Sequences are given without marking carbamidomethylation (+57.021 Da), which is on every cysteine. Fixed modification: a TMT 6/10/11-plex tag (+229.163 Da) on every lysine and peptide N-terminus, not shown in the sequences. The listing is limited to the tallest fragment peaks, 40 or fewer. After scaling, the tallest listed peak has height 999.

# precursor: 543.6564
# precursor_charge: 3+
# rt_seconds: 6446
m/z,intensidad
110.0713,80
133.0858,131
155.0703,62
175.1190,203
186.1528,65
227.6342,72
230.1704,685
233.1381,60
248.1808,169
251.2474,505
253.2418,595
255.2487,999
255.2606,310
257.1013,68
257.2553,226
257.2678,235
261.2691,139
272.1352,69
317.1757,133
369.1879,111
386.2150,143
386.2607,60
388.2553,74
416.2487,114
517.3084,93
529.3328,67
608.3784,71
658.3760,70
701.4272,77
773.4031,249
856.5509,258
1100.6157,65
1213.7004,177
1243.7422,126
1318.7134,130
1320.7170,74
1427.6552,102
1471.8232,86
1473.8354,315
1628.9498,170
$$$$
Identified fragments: y1 +R 175.12; y3 +PN 386.22; y5 +LK 856.55; y7 +ED 1100.62; y8 +I 1213.70; b1 +W 416.25; b2 +I 529.33; b3 +E 658.38; b4 +D 773.40; b6 +LK 1243.74; y2-17 272.14; y3-17 369.19; a1 388.26; prec 1628.95; cleaved tag 230.17
Potential peptides:
1) WIEDLKPNR - very high, 99%
Modified residues: only the fixed ones
Monoisotopic mass: 1627.9452 Da
Error: +1.3 ppm
Neutral mass: 1627.947 Da

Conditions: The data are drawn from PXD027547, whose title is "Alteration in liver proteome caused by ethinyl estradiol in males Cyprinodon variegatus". Sample organism: Cyprinodon variegatus. Sample details: run type: fraction series; material: liver; sex: male; TMT mix: 5 ethinyl estradiol 100 ng/L pools and 5 solvent control (DMSO) pools; time: 7 days exposure. For digestion, trypsin was used. The data come from LTQ Orbitrap Elite.